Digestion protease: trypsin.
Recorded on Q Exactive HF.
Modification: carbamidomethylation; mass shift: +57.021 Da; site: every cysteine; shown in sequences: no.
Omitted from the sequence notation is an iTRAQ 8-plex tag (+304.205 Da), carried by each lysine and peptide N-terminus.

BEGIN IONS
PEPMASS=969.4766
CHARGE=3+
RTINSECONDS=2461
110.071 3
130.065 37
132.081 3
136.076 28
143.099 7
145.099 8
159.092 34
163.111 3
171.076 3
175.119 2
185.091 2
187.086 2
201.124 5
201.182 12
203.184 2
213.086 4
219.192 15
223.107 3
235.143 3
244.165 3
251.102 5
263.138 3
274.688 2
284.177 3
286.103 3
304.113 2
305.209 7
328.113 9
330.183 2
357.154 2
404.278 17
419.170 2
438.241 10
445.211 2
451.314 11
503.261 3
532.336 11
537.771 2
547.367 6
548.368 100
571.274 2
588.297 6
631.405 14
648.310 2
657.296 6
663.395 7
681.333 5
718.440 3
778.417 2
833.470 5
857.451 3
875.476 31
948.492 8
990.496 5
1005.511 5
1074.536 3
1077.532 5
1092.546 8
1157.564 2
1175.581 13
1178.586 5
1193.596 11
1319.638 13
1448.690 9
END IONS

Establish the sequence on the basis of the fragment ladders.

The neutral mass is 2905.408 Da for the 3+ precursor at m/z 969.4766.

y fragments, read from the C-terminus, starting with one water and one proton (19.018):
y1 451.314: +432.296 = K(+304.21)
y2 548.368: +97.054 = P
y3 663.395: +115.027 = D
y4 778.417: +115.022 = D
y5 875.476: +97.059 = P
y6 990.496: +115.020 = D
y7 1077.532: +87.036 = S
y8 1178.586: +101.054 = T
Whole peptide (MH+) minus the last y ion: 1727.83 = a stretch of undetermined residues

b series, reading in from the N-terminus, initial value a proton (1.007):
b1 404.278: +403.271 = V with the terminal +304.21
b2 532.336: +128.058 = Q
b3 631.405: +99.069 = V
b4 718.440: +87.035 = S
b5 833.470: +115.030 = D
b6 948.492: +115.022 = D
b7 1005.511: +57.019 = G
b8 1092.546: +87.035 = S
b9 1193.596: +101.050 = T

From b 1193.596, y 1178.586 and the neutral mass: 535.24 = a stretch of undetermined residues

Putting the steps together: VQVSDDGST<gap 535.24>TSDPDDPK. This is not a full sequence.

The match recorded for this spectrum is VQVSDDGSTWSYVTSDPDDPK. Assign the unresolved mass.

WSYV weighs 535.243, for the gap of 535.24.
Peptide mass: 2905.408 Da (calculated).

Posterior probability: 99%
Ion assignments: y2 (548.368), imm(W) (159.092), y5 (875.476), imm(Y) (136.076), b1 (404.278), b3 (631.405), b9-H2O (1175.581), b2 (532.336), b9 (1193.596), y1 (451.314), y5^2 (438.241), DPD internal (328.113), b11-H2O (1448.690), b6 (948.492), b8 (1092.546), intact tag (305.209), y3 (663.395), y7 (1077.532), b5 (833.470), y8 (1178.586), SY internal (251.102), VT internal (201.124), b7 (1005.511), y6 (990.496), DP internal (213.086), b8-H2O (1074.536), SY-CO internal (223.107), YV-CO internal (235.143), YV internal (263.138), b4 (718.440), TSD-H2O internal (286.103), y5-H2O (857.451), y4 (778.417), DP-CO internal (185.091), y2^2 (274.688), TSD internal (304.113)